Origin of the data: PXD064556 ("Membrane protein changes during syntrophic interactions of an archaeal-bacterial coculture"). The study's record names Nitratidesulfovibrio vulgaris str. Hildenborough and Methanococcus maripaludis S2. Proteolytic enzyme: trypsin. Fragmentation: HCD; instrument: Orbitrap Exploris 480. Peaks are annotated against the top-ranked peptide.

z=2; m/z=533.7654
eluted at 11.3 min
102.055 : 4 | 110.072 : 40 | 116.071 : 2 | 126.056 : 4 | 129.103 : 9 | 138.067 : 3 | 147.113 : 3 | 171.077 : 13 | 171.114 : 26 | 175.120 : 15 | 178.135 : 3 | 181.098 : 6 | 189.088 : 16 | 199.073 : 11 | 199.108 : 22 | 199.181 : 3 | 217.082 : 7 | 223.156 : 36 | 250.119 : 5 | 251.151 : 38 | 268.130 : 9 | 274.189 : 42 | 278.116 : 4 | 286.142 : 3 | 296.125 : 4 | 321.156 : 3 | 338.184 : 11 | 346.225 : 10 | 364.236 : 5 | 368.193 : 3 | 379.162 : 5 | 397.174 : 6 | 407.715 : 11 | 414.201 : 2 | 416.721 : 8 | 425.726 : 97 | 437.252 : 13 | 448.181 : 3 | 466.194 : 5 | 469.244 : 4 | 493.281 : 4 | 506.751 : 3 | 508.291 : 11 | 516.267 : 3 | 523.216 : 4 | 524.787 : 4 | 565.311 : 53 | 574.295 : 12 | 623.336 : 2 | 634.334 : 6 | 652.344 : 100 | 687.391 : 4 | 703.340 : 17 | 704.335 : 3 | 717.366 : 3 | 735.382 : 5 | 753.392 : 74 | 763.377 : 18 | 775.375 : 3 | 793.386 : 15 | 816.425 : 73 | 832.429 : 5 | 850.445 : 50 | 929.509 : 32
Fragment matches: 175.120 -> y1 +R; 338.184 -> y2 +Y; 437.252 -> y3 +V; 508.291 -> y4 +A; 565.311 -> y5 +G; 652.344 -> y6 +S; 753.392 -> y7 +T; 850.445 -> y8 +P; 425.726 -> y8++; 469.244 -> y9++ +S; 217.082 -> b2 +ES; 321.156 -> y2-NH3; 634.334 -> y6-H2O; 735.382 -> y7-H2O; 368.193 -> y7-H2O++; 832.429 -> y8-H2O; 416.721 -> y8-H2O++; 199.073 -> b2-H2O; 296.125 -> b3-H2O; 397.174 -> b4-H2O; 102.055 -> a1; 189.088 -> a2; 286.142 -> a3; 171.114 -> AV internal; 181.098 -> PT-H2O internal; 199.108 -> PT internal; 414.201 -> PTSGA internal
Putative IDs: {"ESPTSGAVYR": 0.99}
Mods: none | Elemental formula: C45H71N13O17 | Calculated mass: 1065.5091 Da | Error: +6.7 ppm | Bonds covered: 9 of 9 | From protein: 6-carboxy-5,6,7,8-tetrahydropterin synthase (DVU_2657, Q728E6) | Residues: 107-116 | Taxon: Nitratidesulfovibrio vulgaris | Order not fixed by the main ion series: none
Likely also present: HLLEGQDVR (2+), giving 251.151 -> b2; 274.189 -> y2; 364.236 -> b3; 493.281 -> b4; 574.295 -> y5; 703.340 -> y6; 793.386 -> b7; 816.425 -> y7; 929.509 -> y8